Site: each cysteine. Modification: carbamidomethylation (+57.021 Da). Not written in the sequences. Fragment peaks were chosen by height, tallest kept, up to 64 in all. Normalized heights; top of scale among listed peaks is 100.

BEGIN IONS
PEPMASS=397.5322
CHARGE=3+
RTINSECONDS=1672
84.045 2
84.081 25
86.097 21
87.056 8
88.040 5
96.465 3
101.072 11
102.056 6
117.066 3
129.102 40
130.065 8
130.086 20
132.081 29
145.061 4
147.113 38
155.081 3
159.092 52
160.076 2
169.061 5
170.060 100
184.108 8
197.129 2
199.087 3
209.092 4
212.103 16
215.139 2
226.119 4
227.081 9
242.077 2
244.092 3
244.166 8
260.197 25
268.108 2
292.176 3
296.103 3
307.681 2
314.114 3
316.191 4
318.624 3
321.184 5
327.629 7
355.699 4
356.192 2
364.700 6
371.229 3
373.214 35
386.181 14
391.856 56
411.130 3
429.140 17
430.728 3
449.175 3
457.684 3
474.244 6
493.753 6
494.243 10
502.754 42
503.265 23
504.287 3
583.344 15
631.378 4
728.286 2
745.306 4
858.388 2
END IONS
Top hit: WGSDNKNELK
Confidence in the match: high, 99%
Modifications: none
Elemental formula: C51H79N15O18
Theoretical neutral mass: 1189.5728 Da
Bonds covered: 7 of 9
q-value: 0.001
Observed mass: 1189.575 Da
Peak annotations: 147.113: y1+, 260.197: y2+, 631.378: y5+, 316.191: y5++, 373.214: y6++, 430.728: y7++, 474.244: y8++, 502.754: y9++, 129.102: y1-H2O+, 130.086: y1-NH3+, 371.229: y3-H2O+, 307.681: y5-NH3++, 364.700: y6-NH3++, 493.753: y9-H2O++, 494.243: y9-NH3++, 457.684: b8-NH3++, 391.856: precursor-NH3+++, 117.066: int. GS-CO, 145.061: int. GS, 244.092: int. NE, 84.045: imm E-H2O, 84.081: imm K-NH3, 86.097: imm L/I, 87.056: imm N, 88.040: imm D, 102.056: imm E, 159.092: imm W

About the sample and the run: Species listed for the study: Caenorhabditis briggsae and Pristionchus pacificus. Recorded for this sample: material: whole animals (gravid adults); genotype: wild type; treatment: IgG control (rabbit IgG); time: adult; extract: immunoprecipitation. For digestion, trypsin was used. Fragment spectra were generated by HCD and measured on Q Exactive Plus.